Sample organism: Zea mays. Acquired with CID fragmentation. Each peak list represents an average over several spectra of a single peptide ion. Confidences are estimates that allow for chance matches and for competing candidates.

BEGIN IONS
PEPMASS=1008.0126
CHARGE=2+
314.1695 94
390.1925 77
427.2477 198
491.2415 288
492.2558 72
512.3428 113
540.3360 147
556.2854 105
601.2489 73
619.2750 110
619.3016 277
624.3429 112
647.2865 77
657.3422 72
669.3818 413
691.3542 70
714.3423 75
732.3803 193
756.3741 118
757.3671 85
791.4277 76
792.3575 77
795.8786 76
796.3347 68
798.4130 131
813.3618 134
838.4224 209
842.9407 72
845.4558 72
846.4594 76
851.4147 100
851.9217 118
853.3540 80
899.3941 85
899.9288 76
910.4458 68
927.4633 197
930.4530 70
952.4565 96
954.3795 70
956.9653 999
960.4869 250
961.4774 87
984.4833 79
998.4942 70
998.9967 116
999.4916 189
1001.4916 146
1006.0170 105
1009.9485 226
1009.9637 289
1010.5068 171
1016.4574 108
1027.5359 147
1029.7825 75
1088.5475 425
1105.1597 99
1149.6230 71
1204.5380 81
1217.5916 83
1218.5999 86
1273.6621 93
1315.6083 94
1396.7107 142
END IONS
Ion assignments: 390.1925: y4, 491.2415: y5, 619.3016: y6, 732.3803: y7, 845.4558: y8, 960.4869: y9, 1088.5475: y11, 1217.5916: y12, 851.4147: y16++, 314.1695: b3, 427.2477: b4, 540.3360: b5, 669.3818: b6, 798.4130: b7, 927.4633: b8, 984.4833: b9, 1396.7107: b13, 512.3428: a5, 998.9967: precursor-H2O++, 999.4916: precursor-NH3++, 846.4594: y8 M+1, 851.9217: y16++ M+1, 961.4774: y9 M+1, 1218.5999: y12 M+1
Top hit: LAELLEEEGADIIQTEGGK
Estimated confidence: 99%
Chemical formula: C86H143N21O34 | Monoisotopic mass: 2014.0106 Da | Backbone bonds with an ion: 13 of 18 | Order not fixed by the main ion series: L1-E3, E16-K19